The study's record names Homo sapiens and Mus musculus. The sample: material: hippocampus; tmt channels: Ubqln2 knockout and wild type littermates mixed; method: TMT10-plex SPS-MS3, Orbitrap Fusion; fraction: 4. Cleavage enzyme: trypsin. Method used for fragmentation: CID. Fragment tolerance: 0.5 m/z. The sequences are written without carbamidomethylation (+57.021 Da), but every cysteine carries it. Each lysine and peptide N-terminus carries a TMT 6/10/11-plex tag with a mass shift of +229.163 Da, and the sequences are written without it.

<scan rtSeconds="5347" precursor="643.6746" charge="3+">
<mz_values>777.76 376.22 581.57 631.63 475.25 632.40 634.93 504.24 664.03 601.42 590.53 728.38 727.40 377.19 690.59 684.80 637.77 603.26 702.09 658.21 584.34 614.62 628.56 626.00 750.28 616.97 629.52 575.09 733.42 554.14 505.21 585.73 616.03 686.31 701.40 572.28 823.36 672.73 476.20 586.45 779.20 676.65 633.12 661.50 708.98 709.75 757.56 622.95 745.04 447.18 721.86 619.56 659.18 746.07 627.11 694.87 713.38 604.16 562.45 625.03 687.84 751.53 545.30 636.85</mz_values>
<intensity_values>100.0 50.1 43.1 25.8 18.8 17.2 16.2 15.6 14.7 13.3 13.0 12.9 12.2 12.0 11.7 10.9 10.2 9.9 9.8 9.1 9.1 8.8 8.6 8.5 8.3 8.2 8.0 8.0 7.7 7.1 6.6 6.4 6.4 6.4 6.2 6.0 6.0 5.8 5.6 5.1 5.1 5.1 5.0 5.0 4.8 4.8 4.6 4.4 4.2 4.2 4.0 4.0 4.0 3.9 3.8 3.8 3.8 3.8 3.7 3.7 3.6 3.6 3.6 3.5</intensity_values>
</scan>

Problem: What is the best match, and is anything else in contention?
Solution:
* DETM[+15.9949]TPSTAFQVK | 0.99

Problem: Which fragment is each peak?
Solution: 376.22 y1, 475.25 y2, 603.26 y3, 750.28 y4, 823.36 b5, 504.24 b7^2, 590.53 b9^2, 664.03 b10^2, 777.76 b12^2, 581.57 b9-18^2, 637.77 prec-18^3, 377.19 y1+i, 476.20 y2+i

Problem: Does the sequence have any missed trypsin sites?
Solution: There are none.

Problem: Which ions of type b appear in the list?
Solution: b5, b7, b9, b10 and b12.

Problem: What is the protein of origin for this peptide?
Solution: Contactin-1 (Cntn1, P12960, Mus musculus), residues 773 to 785.

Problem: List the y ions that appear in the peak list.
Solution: y1, y2, y3 and y4.